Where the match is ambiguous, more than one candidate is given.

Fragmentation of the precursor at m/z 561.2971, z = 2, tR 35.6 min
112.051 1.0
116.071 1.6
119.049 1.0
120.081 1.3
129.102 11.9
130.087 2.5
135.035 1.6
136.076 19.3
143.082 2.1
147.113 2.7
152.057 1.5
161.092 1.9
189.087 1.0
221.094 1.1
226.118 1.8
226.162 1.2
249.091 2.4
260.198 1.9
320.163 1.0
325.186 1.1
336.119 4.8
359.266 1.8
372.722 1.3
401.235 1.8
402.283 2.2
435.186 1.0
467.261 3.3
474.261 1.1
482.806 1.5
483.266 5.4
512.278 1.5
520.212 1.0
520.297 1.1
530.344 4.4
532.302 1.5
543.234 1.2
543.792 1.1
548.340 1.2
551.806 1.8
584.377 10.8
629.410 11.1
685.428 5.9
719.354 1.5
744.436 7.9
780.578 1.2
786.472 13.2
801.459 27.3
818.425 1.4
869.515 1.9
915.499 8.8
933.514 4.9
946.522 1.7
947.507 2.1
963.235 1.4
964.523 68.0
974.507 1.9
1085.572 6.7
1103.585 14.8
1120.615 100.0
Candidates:
1) STM(+15.99)TTPQVLK (confidence 0.99)
PTMs: oxidation on M3; Molecular formula: C47H84N12O17S; Theoretical neutral mass: 1120.5798 Da; Explained intensity: 20%; Cleavages seen: 7 of 9; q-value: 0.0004; Protein match: Ras association domain-containing protein 2 (RASSF2, P50749); Protein positions: 197-206; Taxon: Homo sapiens; Residues the ladder does not order: S1-T2, P6-Q7
Explained peaks: y1-H2O (129.102) | y1-NH3 (130.087) | y1 (147.113) | a2 (161.092) | b2 (189.087) | y2 (260.198) | b3 (336.119) | y3 (359.266) | y8(2+) (467.261) | b5-H2O (520.212) | y5 (584.377) | y6 (685.428) | y7 (786.472) | y8-CH4SO (869.515) | y8-H2O (915.499) | y8 (933.514)
Likely also present: GVYGDVQRVK (2+, m/z 560.81): b3 (320.163) | y3 (402.283) | y4 (530.344) | y5 (629.410) | y6 (744.436) | y7 (801.459) | y8 (964.523) | b9 (974.507)

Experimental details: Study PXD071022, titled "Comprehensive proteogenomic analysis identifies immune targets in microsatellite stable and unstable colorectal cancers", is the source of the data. Organism(s): Homo sapiens. Frozen tumour tissue was homogenised and lysed in CHAPS. MHC I complexes were immunoprecipitated with W6/32, eluted with acid and peptides desalted on C18 stage tips. Runs used a nanoLC Aurora 25 cm C18 column with a 106 min gradient on an Orbitrap Ascend in DDA mode. The sample: material: primary tumor tissue (colon); clinical group: gastrointestinal stromal tumor; extract: HLA class I peptides (W6/32 immunoprecipitation). Undigested sample; no protease applied. Instrument: Orbitrap Ascend.